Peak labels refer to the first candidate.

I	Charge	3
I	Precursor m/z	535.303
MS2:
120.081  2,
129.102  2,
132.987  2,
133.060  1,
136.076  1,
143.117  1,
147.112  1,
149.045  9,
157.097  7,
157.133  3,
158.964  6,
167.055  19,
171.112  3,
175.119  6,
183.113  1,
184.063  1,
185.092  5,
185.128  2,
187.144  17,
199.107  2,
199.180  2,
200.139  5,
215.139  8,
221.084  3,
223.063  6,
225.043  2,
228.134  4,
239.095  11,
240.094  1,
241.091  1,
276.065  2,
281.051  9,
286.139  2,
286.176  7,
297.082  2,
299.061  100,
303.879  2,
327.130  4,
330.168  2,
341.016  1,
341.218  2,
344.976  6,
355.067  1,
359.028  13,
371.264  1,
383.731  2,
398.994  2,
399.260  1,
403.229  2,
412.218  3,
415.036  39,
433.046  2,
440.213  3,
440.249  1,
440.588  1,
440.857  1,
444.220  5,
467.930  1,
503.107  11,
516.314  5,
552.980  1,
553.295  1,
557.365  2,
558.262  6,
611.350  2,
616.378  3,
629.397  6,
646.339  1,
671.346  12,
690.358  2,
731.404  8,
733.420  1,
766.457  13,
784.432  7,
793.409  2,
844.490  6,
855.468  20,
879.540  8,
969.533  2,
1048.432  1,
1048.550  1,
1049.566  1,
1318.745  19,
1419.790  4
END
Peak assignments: 175.119 is y1; 403.229 is y3; 516.314 is y4; 629.397 is y5; 766.457 is y6; 383.731 is y6(2+); 879.540 is y7; 611.350 is y10(2+); 1318.745 is y11; 1419.790 is y12; 185.092 is b2; 286.139 is b3; 157.097 is a2
Ranking:
* SPTPDNIIHIIIDR 0.90
Modifications: none
Monoisotopic mass: 1602.8730 Da
Matched intensity: 16%
Cleavages seen: 9 of 13
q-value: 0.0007
Neutral mass: 1602.887 Da
Order not shown by the fragments: S1-P2, D5-I7, I12-D13

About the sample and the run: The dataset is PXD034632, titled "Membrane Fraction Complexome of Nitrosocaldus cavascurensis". Sample: Candidatus Nitrosocaldus cavascurensis. Recorded for this sample: material: cell membrane fraction; medium: freshwater medium with 1 mM ammonium chloride and 1 mM pyruvate; setting: bioreactor batch culture at 68 °C, pH 7.0; extract: n-dodecyl-beta-D-maltoside solubilized membrane proteins, blue-native PAGE gel bands. Protein digestion was performed with trypsin. Measurements were performed with Q Exactive HF as the instrument. Fragments with a clear isotope pattern were recalculated as singly charged ions.